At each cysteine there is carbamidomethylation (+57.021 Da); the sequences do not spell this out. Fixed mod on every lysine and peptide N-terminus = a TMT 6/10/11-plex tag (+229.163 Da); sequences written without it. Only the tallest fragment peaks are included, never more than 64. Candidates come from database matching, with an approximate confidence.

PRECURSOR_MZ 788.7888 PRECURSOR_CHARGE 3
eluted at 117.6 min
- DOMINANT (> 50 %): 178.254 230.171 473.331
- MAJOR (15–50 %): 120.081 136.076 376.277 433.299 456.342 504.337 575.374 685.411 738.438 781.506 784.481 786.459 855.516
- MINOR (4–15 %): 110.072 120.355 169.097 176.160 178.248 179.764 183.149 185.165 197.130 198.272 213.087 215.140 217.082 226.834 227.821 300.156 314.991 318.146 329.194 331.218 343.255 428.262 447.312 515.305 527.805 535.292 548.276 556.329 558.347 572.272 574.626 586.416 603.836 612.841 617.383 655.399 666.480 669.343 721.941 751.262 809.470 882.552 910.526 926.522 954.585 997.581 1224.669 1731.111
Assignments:
ion	m/z
imm. Y	136.08
cleaved tag	230.17
b1	343.26
y1	376.28
y2	433.30
b2	456.34
y3	504.34
y4-17	558.35
y4	575.37
b4	666.48
y5	738.44
b5	781.51
y6	809.47
b6	882.55
y7	910.53
b7	997.58
b10-18	1224.67
First choice: ILPIDTDGTSVLTAYAAGK
Match probability: 0.99
Other contenders: nothing close
PTMs: only the fixed ones
Theoretical neutral mass: 2363.3354 Da
Precursor error: +3.9 ppm
Bond coverage: 13 of 18
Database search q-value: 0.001
Source protein: CO dehydrogenase/acetyl-CoA synthase delta subunit, TIM barrel (Dhaf_2796, B8FXA1)
Organism: Desulfitobacterium hafniense
Order taken from the database: P3-I4, G8-L12

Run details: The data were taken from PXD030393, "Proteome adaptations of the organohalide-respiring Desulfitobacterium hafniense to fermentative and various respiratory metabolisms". Source species: Desulfitobacterium hafniense DCB-2. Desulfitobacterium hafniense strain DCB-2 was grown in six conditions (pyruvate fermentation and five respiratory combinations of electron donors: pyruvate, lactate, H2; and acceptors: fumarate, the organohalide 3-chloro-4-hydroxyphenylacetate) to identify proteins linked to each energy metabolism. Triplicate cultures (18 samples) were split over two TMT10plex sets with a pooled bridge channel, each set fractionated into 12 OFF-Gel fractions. Experimental condition: strain: DCB-2; material: cells; extract: OFF-Gel peptide fraction; fraction: 01. enzyme=trypsin. Acquired on Orbitrap Fusion Lumos with HCD.